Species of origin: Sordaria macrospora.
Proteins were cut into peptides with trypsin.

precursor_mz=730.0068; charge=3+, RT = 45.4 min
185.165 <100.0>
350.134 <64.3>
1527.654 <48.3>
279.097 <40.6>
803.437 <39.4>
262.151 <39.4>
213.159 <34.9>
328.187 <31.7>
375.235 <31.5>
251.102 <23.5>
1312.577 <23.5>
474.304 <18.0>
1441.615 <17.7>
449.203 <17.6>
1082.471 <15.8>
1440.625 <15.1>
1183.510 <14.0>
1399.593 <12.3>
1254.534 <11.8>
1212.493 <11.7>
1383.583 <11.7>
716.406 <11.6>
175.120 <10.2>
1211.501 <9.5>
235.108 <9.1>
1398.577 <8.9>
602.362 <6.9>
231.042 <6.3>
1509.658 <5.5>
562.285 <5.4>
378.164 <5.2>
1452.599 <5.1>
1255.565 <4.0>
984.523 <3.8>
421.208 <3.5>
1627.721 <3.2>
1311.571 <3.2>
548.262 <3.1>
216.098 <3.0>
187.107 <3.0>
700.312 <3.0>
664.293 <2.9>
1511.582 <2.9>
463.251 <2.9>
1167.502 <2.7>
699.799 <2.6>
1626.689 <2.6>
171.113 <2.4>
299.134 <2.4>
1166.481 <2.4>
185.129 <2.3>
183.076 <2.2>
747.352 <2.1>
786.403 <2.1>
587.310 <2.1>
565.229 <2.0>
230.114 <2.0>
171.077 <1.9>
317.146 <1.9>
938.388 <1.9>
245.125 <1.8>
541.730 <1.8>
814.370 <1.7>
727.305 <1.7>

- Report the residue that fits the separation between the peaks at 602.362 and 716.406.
  Measured gap 114.044 versus residue mass 114.043: a match to asparagine (N).

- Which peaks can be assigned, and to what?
  m/z 175.12: y1 +R
m/z 262.15: y2 +S
m/z 375.24: y3 +I
m/z 474.30: y4 +V
m/z 602.36: y5 +Q
m/z 716.41: y6 +N
m/z 803.44: y7 +S
m/z 1211.50: y8 +C(+305.07)
m/z 1312.58: y9 +T
m/z 1383.58: y10 +A
m/z 1440.63: y11 +G
m/z 1527.65: y12 +S
m/z 213.16: b2 +LV
m/z 328.19: b3 +D
m/z 562.29: b5 +YA
m/z 245.13: y2-NH3
m/z 786.40: y7-NH3
m/z 1509.66: y12-H2O
m/z 185.17: a2
m/z 171.11: internal-AV
m/z 187.11: internal-VS
m/z 216.10: internal-SGA
m/z 230.11: internal-GAT
m/z 235.11: internal-YA
m/z 251.10: internal-DY-CO
m/z 279.10: internal-DY
m/z 317.15: internal-SGAT
m/z 350.13: internal-DYA
m/z 378.16: internal-VDY
m/z 421.21: internal-YAVS
m/z 449.20: internal-VDYA
m/z 1212.49: y8 13C

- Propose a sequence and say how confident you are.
  LVDYAVSGATC(+305.07)SNQVISR
Certainty: very likely, 90%
Alternatives: none in contention

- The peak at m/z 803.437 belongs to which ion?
  At m/z 803.437 the ion is y7, which denotes the last 7 residues (SNQVISR), charge 1+.

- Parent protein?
  Carbohydrate esterase family 16 protein (SMACR_00985, A0A8S8ZHI1), residues 85 to 102.

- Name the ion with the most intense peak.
  The ion observed at m/z 185.165 is a2. It represents the first 2 residues (LV), charge 1+, minus CO.

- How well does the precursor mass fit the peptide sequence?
  Error in ppm: +2.3 (calculated m/z 730.0051).